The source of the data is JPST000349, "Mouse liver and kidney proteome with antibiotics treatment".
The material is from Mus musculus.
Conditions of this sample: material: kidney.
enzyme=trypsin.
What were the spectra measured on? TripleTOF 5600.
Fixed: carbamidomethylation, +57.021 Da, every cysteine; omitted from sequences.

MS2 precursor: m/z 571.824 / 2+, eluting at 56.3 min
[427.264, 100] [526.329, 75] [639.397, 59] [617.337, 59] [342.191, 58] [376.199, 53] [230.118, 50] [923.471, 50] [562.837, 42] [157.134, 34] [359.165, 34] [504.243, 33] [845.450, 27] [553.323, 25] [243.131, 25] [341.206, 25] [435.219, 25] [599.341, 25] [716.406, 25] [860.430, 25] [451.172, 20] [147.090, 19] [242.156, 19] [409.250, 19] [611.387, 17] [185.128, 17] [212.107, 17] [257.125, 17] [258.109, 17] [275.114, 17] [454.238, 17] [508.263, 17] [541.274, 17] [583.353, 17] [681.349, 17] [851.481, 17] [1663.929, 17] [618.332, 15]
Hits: {"AILEVLQTQGA": "99%"}
Modifications: none | Elemental formula: C50H87N13O17 | Monoisotopic mass: 1141.6343 Da | Matched intensity: 46% | Measured neutral mass: 1141.633 Da
Peak annotations:
157.13  a2+
185.13  b2+
257.13  y3-H2O+
258.11  y3-NH3+
359.17  y4-NH3+
409.25  b4-H2O+
427.26  b4+
504.24  y5+
526.33  b5+
617.34  y6+
639.40  b6+
716.41  y7+
845.45  y8+
851.48  b8-NH3+